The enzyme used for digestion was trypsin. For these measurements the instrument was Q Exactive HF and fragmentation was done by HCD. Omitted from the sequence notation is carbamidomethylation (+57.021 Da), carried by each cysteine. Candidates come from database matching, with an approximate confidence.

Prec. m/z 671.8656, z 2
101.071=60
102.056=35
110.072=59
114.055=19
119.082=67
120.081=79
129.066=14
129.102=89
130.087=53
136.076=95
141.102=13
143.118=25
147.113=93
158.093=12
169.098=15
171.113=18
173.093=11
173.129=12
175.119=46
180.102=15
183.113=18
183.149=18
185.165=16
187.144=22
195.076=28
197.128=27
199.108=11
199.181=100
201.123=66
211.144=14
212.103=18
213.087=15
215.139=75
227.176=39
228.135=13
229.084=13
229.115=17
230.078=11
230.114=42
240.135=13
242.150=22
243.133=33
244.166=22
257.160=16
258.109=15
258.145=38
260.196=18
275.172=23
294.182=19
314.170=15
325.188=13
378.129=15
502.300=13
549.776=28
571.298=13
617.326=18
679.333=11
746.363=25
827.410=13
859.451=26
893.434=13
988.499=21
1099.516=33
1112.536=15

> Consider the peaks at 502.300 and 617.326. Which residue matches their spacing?
The gap is 115.026, which matches aspartate (D), residue mass 115.027.

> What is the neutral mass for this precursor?
Computed: 1341.717 Da. Method: (m/z − 1.00728) × 2.

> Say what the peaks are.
{"147.11": "y1 +K", "275.17": "y2 +Q", "502.30": "y4 +NL", "617.33": "y5 +D", "746.36": "y6 +E", "859.45": "y7 +L", "988.50": "y8 +E", "227.18": "b2 +LL", "129.10": "y1-H2O", "130.09": "y1-NH3", "257.16": "y2-H2O", "258.15": "y2-NH3", "549.78": "y9-H2O 2+", "199.18": "a2", "101.07": "imm Q", "102.06": "imm E"}

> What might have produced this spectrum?
LLQELEDNLQK (99%)

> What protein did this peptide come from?
1-phosphatidylinositol 4-kinase (CELE_Y75B8A.24, Q9XW63, Caenorhabditis elegans), residues 977 to 987.

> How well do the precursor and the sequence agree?
From the calculated m/z, 671.8643, an error of +2.0 ppm follows.

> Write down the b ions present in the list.
b2.